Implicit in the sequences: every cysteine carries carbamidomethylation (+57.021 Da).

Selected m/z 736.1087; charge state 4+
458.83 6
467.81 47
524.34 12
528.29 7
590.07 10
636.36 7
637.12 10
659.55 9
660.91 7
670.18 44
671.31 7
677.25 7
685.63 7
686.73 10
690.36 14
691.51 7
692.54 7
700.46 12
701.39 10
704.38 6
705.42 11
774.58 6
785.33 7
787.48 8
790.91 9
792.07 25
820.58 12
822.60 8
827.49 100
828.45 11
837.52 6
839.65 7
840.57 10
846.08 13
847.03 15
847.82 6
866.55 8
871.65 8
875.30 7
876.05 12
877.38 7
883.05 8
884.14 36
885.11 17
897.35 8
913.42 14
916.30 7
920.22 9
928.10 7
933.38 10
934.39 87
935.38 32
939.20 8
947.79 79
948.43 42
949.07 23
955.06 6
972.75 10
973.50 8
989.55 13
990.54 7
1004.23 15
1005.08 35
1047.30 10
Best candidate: DQHDTFFLR[+10.0083]DPAEALQLPM[+15.9949]DYVQR[+10.0083]
Confidence: 99%
PTMs: a heavy SILAC label on R9, oxidation on M19 and a heavy SILAC label on R24 | Chemical formula: C117[13C]12H193N27[15N]8O41S | Calculated mass: 2940.3979 Da | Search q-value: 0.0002 | Protein match: Phenylalanine--tRNA ligase alpha subunit (FARSA, Q9Y285) | Location: 272-295 | Order taken from the database: D1-E13, D20-R24
Identified fragments:
458.83 6 ?
467.81 47 y7++
524.34 12 y8++
528.29 7 ?
590.07 10 ?
636.36 7 ?
637.12 10 ?
659.55 9 ?
660.91 7 ?
670.18 44 b17+++
671.31 7 ?
677.25 7 ?
685.63 7 ?
686.73 10 ?
690.36 14 y5+
691.51 7 y5+ M+1
692.54 7 ?
700.46 12 ?
701.39 10 ?
704.38 6 ?
705.42 11 ?
774.58 6 ?
785.33 7 ?
787.48 8 ?
790.91 9 ?
792.07 25 b13++
820.58 12 ?
822.60 8 ?
827.49 100 b14++
828.45 11 ?
837.52 6 y6+
839.65 7 ?
840.57 10 ?
846.08 13 ?
847.03 15 ?
847.82 6 ?
866.55 8 ?
871.65 8 ?
875.30 7 ?
876.05 12 ?
877.38 7 ?
883.05 8 ?
884.14 36 b15++
885.11 17 ?
897.35 8 ?
913.42 14 ?
916.30 7 y7-H2O+
920.22 9 ?
928.10 7 ?
933.38 10 ?
934.39 87 y7+
935.38 32 y7+ M+1
939.20 8 ?
947.79 79 b16++
948.43 42 ?
949.07 23 ?
955.06 6 ?
972.75 10 ?
973.50 8 ?
989.55 13 ?
990.54 7 ?
1004.23 15 b8+ or b17++
1005.08 35 ?
1047.30 10 y8+

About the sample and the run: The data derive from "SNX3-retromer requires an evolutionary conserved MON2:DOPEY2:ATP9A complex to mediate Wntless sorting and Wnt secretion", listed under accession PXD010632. Organism: Homo sapiens. The study identifies interaction partners of the retromer-associated sorting nexin SNX3 in human cells to understand how SNX3-retromer sorts the Wnt chaperone Wntless. GFP, GFP-SNX3 and GFP-SNX12 expressing RPE-1 cells were SILAC-labelled, immunoisolated with GFP traps, pooled and analysed together in one multiplexed LC-MS/MS dataset. Sample conditions: strain: RPE-1; material: cell lysate; extract: GFP nanotrap immunoprecipitation; silac channels: GFP (light), GFP-SNX3 (medium), GFP-SNX12 (heavy). Digestion was done with trypsin. Run on LTQ Orbitrap Velos, fragmented with CID. Low-resolution MS/MS; allow 0.5 m/z on fragment masses.